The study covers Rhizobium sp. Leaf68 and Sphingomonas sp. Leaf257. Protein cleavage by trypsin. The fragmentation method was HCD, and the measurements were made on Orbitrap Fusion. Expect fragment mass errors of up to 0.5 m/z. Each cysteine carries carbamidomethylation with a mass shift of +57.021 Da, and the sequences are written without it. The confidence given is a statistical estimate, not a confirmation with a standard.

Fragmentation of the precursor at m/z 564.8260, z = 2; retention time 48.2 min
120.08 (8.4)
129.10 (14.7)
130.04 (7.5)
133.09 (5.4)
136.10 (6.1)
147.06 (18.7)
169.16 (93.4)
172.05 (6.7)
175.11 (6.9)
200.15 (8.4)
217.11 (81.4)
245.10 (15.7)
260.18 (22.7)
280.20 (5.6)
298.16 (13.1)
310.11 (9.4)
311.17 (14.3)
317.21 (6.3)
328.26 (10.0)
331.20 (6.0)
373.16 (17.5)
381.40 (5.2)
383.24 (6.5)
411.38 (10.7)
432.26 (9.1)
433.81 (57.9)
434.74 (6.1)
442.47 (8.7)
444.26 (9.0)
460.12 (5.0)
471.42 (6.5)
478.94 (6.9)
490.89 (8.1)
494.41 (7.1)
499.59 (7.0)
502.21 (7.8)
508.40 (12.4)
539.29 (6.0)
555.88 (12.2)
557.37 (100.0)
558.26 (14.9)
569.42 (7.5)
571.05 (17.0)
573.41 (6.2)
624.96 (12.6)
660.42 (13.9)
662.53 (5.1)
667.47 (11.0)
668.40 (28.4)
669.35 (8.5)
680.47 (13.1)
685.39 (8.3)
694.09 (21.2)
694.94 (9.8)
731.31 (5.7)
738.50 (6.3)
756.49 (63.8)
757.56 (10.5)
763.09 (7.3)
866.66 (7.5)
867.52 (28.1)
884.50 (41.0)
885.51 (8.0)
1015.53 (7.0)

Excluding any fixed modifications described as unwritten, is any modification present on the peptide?
No, none.

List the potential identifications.
LMQAQPSLIK 0.99

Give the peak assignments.
129.10 y1-H2O | 147.06 y1 | 217.11 a2 | 245.10 b2 | 260.18 y2 | 373.16 b3 | 433.81 y8-H2O 2+ | 444.26 b4 | 508.40 y9 2+ | 539.29 y5-H2O | 555.88 prec-H2O 2+ | 557.37 y5 | 558.26 y5 isotope | 667.47 y6-H2O | 668.40 y6-NH3 | 669.35 b6 | 685.39 y6 | 738.50 y7-H2O | 756.49 y7 | 757.56 y7 isotope | 867.52 y8-NH3 | 884.50 y8 | 885.51 y8 isotope | 1015.53 y9

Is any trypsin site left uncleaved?
None.

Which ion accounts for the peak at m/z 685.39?
m/z 685.39: y6, the last 6 residues (QPSLIK), charge 1+.

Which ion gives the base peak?
The ion at m/z 557.37 is y5, corresponding to the last 5 residues (PSLIK), charge 1+.